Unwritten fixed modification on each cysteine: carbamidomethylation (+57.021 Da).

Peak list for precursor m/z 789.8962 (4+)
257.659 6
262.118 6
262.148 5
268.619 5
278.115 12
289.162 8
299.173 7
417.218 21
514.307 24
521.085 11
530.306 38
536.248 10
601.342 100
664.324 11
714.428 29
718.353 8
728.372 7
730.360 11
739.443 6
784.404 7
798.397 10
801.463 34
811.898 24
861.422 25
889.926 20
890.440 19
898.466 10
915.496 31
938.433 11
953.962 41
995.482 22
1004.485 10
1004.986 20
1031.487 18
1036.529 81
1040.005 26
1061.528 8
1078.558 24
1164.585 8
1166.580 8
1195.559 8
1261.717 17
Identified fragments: 262.118 is internal-FN, 278.115 is internal-YN, 289.162 is y2, 417.218 is y3, 530.306 is y4, 601.342 is y5, 714.428 is y6, 730.360 is b13^2, 801.463 is y7, 811.898 is b14^2, 861.422 is b15^2, 889.926 is b16^2, 898.466 is y8-17, 915.496 is y8, 953.962 is b17^2, 995.482 is b18-18^2, 1004.485 is b18^2, 1004.986 is b18^2+i, 1031.487 is b19-17^2, 1040.005 is b19^2, 1061.528 is y9-17, 1078.558 is y9, 1164.585 is b10
Call: AALTFNREFNHGTYVGQTAYNSLAIQNR
Confidence: 0.99
Modifications: none; Molecular formula: C139H210N42O43; Calculated mass: 3155.5537 Da; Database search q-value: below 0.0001; Protein match: Lipoprotein (MXAN_1338, Q1DCM8); Location: 37-64; Measured neutral mass: 3155.556 Da; Residues the ladder does not order: A1-N10, H11-T13, N27-R28

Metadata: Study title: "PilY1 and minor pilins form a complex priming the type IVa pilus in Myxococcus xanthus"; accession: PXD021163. This sample is of Myxococcus xanthus DK 1622 origin. Recorded for this sample: strain: DK1622 derivative. The protease here was trypsin. The data come from Q Exactive.